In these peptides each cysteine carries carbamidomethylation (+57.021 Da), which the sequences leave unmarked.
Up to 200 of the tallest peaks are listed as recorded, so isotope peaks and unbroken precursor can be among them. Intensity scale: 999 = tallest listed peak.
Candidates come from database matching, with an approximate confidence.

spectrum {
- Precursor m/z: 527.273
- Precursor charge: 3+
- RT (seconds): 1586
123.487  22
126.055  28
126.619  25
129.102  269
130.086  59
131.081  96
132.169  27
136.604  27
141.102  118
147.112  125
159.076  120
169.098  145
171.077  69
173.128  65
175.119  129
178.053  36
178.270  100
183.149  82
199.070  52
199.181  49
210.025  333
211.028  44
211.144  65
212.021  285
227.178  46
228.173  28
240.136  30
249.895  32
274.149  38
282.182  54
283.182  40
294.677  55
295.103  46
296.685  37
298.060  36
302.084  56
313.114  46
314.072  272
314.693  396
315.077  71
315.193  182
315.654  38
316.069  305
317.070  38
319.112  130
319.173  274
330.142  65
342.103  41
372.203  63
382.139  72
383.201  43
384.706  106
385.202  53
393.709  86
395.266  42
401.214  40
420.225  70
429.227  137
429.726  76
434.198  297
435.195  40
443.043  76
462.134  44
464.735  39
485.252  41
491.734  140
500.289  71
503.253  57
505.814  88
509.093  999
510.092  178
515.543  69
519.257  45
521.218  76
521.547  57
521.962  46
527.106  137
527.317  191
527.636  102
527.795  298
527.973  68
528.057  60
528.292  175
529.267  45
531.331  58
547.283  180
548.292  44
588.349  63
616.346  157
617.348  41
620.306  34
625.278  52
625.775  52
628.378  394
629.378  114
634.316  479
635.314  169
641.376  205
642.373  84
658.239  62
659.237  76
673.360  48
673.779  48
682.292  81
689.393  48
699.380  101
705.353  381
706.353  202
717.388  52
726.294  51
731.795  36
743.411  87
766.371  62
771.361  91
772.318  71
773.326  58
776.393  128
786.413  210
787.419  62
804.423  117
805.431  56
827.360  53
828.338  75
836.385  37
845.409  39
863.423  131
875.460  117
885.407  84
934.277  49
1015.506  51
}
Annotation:
| m/z | ion |
|---|---|
| 175.119 | y1 |
| 319.173 | y3 |
| 434.198 | y4 |
| 547.283 | y5 |
| 274.149 | y5 2+ |
| 634.316 | y6 |
| 705.353 | y7 |
| 776.393 | y8 |
| 863.423 | y9 |
| 503.253 | b5 |
| 616.346 | b6 |
| 717.388 | b7 |
| 804.423 | b8 |
| 875.460 | b9 |
| 529.267 | y5-H2O |
| 845.409 | y9-H2O |
| 485.252 | b5-H2O |
| 699.380 | b7-H2O |
| 786.413 | b8-H2O |
| 393.709 | b8-H2O 2+ |
| 429.227 | b9-H2O 2+ |
| 1015.506 | b11-H2O |
| 588.349 | a6 |
| 689.393 | a7 |
| 429.726 | b9-H2O 2+ isotope |
| 617.348 | b6 isotope |
| 635.314 | y6 isotope |
| 706.353 | y7 isotope |
| 787.419 | b8-H2O isotope |
| 805.431 | b8 isotope |
Likeliest peptide: SRTASLTSAASIDGSR
Posterior probability: 0.99
Alternatives: none close
Modifications: none
Calculated mass: 1578.7962 Da
Intensity explained: 29%
Bond coverage: 10 of 15
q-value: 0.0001
Taxon: Mus musculus

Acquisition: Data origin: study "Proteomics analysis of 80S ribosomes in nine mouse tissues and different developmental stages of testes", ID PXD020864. Origin (species): Mus musculus. Sample details: material: brain; time: adult; extract: 80S ribosome (monosome) proteins. The protease here was trypsin. Spectra were recorded on Orbitrap Fusion Lumos using HCD fragmentation.